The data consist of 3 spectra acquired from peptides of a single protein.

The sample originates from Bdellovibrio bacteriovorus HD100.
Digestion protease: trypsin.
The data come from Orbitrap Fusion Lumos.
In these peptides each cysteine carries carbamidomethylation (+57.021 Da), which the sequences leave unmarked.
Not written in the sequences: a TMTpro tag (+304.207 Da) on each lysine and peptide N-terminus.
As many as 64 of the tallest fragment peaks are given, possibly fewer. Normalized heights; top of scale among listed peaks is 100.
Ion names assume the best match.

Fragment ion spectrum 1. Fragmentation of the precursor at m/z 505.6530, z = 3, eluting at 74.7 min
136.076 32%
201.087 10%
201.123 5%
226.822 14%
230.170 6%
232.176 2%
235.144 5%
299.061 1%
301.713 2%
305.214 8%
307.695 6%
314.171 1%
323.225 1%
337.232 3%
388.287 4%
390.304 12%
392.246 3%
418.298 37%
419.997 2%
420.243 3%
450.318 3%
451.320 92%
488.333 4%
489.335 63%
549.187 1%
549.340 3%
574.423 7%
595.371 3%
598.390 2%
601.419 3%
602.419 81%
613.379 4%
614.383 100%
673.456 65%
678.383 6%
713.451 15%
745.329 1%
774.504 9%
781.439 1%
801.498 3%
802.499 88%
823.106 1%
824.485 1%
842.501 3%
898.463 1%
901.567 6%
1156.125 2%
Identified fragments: 136.076 immonium Y | 201.087 internal AE | 305.214 tag ion | 307.695 y2 2+ | 314.171 internal LAE | 390.304 a1 | 418.298 b1 | 451.320 y1 | 489.335 b2 | 574.423 a3 | 602.419 b3 | 614.383 y2 | 673.456 b4 | 713.451 y3 | 774.504 a5 | 802.499 b5 | 824.485 y4-H2O | 842.501 y4 | 901.567 b6
Best candidate: IALAEVYK
Confidence: 0.99

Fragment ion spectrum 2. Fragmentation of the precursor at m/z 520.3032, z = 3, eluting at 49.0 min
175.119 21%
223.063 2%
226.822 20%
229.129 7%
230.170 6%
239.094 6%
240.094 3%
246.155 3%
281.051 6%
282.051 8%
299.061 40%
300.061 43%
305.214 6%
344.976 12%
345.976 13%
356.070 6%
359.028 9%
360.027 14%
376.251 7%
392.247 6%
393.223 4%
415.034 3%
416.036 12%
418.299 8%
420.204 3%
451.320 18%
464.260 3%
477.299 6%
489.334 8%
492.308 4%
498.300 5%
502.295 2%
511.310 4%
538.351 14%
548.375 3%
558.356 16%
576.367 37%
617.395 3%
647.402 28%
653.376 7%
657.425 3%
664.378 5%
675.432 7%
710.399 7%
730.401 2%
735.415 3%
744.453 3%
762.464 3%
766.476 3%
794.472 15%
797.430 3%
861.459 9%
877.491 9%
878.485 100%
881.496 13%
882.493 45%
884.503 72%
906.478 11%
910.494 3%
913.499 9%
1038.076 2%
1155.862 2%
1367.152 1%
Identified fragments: 305.214 tag ion | 418.299 b1 | 451.320 y1 | 489.334 b2 | 538.351 y2 | 548.375 a3 | 558.356 b3-H2O | 576.367 b3 | 653.376 y3 | 657.425 b4-H2O | 675.432 b4 | 710.399 y4 | 744.453 b5-H2O | 762.464 b5 | 797.430 y5
Best candidate: IASVSSGDSK
Confidence: 0.99
Probably co-isolated: ATVAFAR [z=2] - 175.119 y1 | 246.155 y2 | 393.223 y3 | 464.260 y4 | 477.299 b2 | 647.402 b4 | 664.378 y6 | 794.472 b5

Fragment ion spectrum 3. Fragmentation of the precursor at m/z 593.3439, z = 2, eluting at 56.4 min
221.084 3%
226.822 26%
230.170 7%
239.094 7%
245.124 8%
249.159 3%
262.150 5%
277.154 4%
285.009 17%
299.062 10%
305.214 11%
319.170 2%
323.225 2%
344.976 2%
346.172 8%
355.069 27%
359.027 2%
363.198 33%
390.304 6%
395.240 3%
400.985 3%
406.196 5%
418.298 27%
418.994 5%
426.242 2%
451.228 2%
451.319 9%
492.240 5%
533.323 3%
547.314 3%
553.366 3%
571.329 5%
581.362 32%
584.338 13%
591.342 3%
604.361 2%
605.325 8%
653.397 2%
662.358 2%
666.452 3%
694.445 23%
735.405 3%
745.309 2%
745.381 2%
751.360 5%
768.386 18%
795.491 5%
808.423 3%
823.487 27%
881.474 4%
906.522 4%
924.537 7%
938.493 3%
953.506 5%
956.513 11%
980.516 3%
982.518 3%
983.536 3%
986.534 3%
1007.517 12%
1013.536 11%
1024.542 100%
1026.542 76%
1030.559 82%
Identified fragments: 245.124 y2-NH3 | 262.150 y2 | 305.214 tag ion | 346.172 y3-NH3 | 363.198 y3 | 390.304 a1 | 406.196 internal YLE | 418.298 b1 | 492.240 y4 | 553.366 a2 | 581.362 b2 | 584.338 p-H2O 2+ | 605.325 y5 | 666.452 a3 | 694.445 b3 | 751.360 y6-NH3 | 768.386 y6 | 795.491 a4 | 823.487 b4 | 906.522 b5-H2O | 924.537 b5
Best candidate: LYLETSR
Confidence: 0.99

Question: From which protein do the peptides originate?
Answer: Uncharacterized protein (Bd0075, Q6MRK3).

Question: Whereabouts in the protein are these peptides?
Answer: IASVSSGDSK (152-161), IALAEVYK (733-740), LYLETSR (806-812).

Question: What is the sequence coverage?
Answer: 25 of 981 amino acid residues (3%).